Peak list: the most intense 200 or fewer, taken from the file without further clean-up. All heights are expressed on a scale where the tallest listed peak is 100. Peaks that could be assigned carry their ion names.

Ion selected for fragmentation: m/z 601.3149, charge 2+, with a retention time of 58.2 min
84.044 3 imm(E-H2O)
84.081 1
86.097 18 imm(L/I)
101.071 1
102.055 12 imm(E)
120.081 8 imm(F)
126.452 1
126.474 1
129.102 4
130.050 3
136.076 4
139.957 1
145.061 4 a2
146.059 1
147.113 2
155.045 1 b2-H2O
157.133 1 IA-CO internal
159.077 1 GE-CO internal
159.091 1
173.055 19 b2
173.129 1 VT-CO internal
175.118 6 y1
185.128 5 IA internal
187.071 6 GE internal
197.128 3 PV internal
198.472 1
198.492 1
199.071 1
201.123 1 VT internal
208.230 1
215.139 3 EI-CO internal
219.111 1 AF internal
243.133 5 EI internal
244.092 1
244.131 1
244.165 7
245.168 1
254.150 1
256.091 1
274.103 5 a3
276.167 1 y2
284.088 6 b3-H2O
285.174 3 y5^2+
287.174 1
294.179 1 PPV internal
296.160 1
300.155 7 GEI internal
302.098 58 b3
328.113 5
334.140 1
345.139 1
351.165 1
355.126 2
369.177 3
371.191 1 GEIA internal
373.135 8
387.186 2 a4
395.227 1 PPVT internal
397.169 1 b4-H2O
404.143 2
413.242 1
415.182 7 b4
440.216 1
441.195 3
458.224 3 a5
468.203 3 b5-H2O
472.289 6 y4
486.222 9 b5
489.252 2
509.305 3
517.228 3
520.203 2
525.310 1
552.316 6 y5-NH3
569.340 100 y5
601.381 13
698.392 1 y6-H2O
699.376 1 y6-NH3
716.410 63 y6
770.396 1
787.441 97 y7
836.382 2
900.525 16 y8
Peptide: DGEIAFPPVTR - 99%
Elemental formula: C54H84N14O17; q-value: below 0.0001; Source protein: Cell division cycle protein 123 (SMACR_05332, A0A8S9A0F2); Location: 18-28; Protein's organism: Sordaria macrospora; Neutral mass: 1200.615 Da; Order taken from the database: D1-G2, P8-V9

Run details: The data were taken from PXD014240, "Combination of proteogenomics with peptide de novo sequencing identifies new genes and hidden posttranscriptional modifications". The sample analysed here came from Sordaria macrospora. The sample: strain: R19027 (wild type); genotype: wild type; genome: PRJNA391581; material: mycelium; time: 7 days; medium: BMM liquid medium; method: trypsin digestion, pH 8. The protein sample was treated with trypsin for digestion.